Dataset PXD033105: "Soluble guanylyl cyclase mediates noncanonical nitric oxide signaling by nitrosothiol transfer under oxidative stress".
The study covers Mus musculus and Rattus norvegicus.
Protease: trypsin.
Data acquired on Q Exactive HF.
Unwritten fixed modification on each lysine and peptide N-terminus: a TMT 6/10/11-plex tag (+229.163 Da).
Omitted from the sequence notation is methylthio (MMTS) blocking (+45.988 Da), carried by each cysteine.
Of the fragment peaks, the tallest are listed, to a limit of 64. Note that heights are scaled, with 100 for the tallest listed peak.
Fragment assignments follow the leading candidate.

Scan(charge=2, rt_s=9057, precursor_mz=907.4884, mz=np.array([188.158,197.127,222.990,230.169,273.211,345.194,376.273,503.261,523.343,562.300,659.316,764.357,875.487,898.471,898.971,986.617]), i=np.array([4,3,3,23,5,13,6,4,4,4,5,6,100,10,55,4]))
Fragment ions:
y1 +K	376.273
y2 +F	523.343
b1 +D	345.194
b3 +AS	503.261
b6 +SSS	764.357
y7-CH4SO	986.617
b5-H2O	659.316
precursor-CH4SO²⁺	875.487
precursor-NH3²⁺	898.971
internal PV	197.127
tag ion	230.169
Leading candidate: DASSSSPVM(ox)LAFK
Assignment confidence: probable
Modified residues: oxidation on M9
Calculated monoisotopic mass: 1812.9697 Da
Explained intensity: 90%
Bond coverage: 5 of 12
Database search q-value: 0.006